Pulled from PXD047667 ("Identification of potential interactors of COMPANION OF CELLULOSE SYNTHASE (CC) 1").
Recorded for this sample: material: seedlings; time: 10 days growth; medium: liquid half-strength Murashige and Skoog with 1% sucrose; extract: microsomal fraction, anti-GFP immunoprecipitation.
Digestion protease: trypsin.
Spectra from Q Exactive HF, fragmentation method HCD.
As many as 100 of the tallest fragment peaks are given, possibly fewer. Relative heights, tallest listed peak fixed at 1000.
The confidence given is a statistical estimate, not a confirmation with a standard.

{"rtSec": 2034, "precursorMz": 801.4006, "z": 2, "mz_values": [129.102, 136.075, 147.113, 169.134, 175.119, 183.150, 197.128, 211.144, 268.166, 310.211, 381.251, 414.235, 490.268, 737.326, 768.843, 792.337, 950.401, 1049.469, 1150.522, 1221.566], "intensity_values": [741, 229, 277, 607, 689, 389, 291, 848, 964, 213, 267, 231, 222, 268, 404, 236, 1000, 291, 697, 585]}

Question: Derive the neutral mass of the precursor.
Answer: 1600.787 Da, from (m/z − 1.00728) × 2.

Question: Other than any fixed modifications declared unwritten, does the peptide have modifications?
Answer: Yes, it bears carbamidomethylation on C9.

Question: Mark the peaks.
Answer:
y1	147.11
y5	490.27
y9	950.40
y10	1049.47
y11	1150.52
y12	1221.57
b2	211.14
b3	310.21
b4	381.25
y1-18	129.10
a2	183.15
int(PV-28)	169.13
int(PV)	197.13
int(PVA)	268.17

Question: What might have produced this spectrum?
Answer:
- LPVAATVNC(+57.02)ADNTGAK: 99%

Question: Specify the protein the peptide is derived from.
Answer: Large ribosomal subunit protein uL14x/uL14z/uL14y (RPL23A, P49690), residues 20 to 35; number of other genes with the same peptide: 2.

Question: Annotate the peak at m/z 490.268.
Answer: m/z 490.268 is assigned as y5, that is, the last 5 residues (NTGAK), charge 1+.